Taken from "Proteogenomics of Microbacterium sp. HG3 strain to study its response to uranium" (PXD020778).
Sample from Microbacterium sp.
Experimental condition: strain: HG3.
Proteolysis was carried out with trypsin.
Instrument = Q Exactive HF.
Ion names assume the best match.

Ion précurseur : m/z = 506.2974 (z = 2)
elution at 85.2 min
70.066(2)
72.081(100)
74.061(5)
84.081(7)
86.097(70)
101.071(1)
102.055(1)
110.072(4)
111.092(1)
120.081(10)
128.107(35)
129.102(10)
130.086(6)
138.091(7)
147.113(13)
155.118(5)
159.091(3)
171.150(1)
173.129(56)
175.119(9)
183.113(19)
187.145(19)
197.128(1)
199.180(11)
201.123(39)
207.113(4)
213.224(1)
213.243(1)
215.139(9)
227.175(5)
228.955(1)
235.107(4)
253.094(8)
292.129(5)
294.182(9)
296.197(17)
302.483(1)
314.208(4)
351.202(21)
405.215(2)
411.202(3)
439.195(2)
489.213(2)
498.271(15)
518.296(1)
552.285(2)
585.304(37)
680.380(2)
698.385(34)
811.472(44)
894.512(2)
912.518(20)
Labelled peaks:
72.081,immonium V
86.097,immonium L/I
173.129,a2
811.472,y7
201.123,b2
585.304,y5
698.385,y6
351.202,y3
912.518,y8
187.145,internal TL-28
183.113,b2-18
296.197,b3-18
498.271,y4
147.113,y1
199.180,internal LL-28
120.081,immonium F
129.102,y1-18
294.182,y2
215.139,internal TL
84.081,immonium K-17
130.086,y1-17
292.129,internal SFG
227.175,internal LL
74.061,immonium T
207.113,internal SF-28
235.107,internal SF
314.208,b3
680.380,y6-18
405.215,internal LSFG
439.195,internal SFGF
894.512,y8-18
197.128,internal TL-18
Ranked matches:
1. VTLLSFGFK (99%)
Modified residues: none
Elemental formula: C50H78N10O12
Intensity explained: 87%
Backbone bonds with an ion: 8 of 8
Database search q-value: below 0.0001
Protein match: RNase adapter RapZ (rapZ, A0ACD4BA81)
Stretches of unproven order: none